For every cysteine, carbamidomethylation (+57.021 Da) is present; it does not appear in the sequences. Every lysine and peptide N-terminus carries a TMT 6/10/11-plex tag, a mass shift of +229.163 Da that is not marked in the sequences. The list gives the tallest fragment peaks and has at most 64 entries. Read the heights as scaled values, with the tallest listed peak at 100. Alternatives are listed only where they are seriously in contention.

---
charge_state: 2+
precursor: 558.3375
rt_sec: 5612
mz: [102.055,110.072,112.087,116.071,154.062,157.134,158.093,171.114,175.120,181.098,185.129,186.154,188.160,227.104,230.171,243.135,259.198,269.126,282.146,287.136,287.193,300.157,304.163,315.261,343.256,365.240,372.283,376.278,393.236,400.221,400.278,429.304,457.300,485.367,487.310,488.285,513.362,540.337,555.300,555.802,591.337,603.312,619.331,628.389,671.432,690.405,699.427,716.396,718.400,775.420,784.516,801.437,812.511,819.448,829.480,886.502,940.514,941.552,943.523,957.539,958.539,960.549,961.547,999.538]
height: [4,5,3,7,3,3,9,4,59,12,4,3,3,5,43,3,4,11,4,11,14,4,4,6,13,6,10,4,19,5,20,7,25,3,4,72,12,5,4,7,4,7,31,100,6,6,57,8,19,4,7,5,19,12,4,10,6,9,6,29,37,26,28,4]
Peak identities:
| m/z | ion |
|---|---|
| 102.06 | E immonium |
| 112.09 | R-NH3 immonium |
| 157.13 | int. AL-CO |
| 158.09 | y1-NH3 |
| 175.12 | y1 |
| 185.13 | int. AL |
| 230.17 | tag ion |
| 243.14 | int. LE |
| 259.20 | a1 |
| 287.14 | y2-NH3 |
| 287.19 | b1 |
| 300.16 | int. LDA |
| 304.16 | y2 |
| 372.28 | a2 |
| 400.22 | y3-NH3 |
| 400.28 | b2 |
| 485.37 | a3 |
| 488.29 | y4 |
| 513.36 | b3 |
| 603.31 | y5 |
| 628.39 | b4 |
| 671.43 | a5 |
| 699.43 | b5 |
| 716.40 | y6 |
| 784.52 | a6 |
| 812.51 | b6 |
| 829.48 | y7 |
| 941.55 | b7 |
Plausible peptides:
1. GLLDALER | 99%
Calculated monoisotopic mass: 1114.6549 Da | Precursor mass error: +5.0 ppm | Matched intensity: 57% | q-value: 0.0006 | Precursor neutral mass: 1114.660 Da | Specificity: one end was not made by the enzyme | Residues the ladder does not order: none

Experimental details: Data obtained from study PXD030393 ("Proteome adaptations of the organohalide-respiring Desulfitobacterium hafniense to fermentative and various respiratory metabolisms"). Source organism: Desulfitobacterium hafniense DCB-2. Recorded for this sample: strain: DCB-2; material: cells; extract: OFF-Gel peptide fraction; fraction: 02. Protease used: trypsin. MS/MS on Orbitrap Fusion Lumos, fragmentation by HCD.